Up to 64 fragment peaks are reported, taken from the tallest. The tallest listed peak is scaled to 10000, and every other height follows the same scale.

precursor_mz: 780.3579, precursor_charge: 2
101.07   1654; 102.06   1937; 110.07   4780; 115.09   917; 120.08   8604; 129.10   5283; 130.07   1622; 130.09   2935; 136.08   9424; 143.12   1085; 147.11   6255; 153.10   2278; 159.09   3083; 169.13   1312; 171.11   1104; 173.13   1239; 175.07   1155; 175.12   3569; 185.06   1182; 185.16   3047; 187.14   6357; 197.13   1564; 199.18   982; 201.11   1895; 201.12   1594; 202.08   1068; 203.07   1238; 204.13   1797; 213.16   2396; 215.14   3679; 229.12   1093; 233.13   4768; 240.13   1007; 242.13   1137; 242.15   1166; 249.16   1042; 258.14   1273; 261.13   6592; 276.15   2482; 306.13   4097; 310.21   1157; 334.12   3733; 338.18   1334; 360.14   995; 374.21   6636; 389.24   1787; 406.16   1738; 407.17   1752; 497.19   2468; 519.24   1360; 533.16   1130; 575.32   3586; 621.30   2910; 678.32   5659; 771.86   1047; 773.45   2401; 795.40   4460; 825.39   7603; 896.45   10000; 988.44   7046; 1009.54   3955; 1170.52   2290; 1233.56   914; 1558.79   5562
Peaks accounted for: y1 147.11, y2 276.15, y3 389.24, y4 575.32, y6 795.40, y7 896.45, y8 1009.54, b2 203.07, y1-H2O 129.10, y1-NH3 130.09, y2-H2O 258.14, b2-H2O 185.06, b6-H2O 533.16, a2 175.07, int SGG 202.08, imm E 102.06, imm Y 136.08, imm W 159.09
Leading candidate: DSGGSM(+15.99)ITGYWLEK [confident, 99%]
Modified residues: oxidation on M6
Mass error: +2.5 ppm
Backbone bonds with an ion: 8 of 13
Neutral mass: 1558.701 Da
Order not shown by the fragments: D1-S2, G3-M6, G9-Y10

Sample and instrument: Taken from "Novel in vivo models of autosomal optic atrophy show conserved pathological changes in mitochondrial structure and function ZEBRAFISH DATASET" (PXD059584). Species: Danio rerio. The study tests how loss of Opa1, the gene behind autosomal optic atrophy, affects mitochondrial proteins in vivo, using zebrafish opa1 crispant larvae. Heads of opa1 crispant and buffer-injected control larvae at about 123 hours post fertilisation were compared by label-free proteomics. Conditions of this sample: material: larval heads. Proteins were digested with trypsin. Instrument = Q Exactive. Charge deconvolution was applied to those fragments whose charge was readable.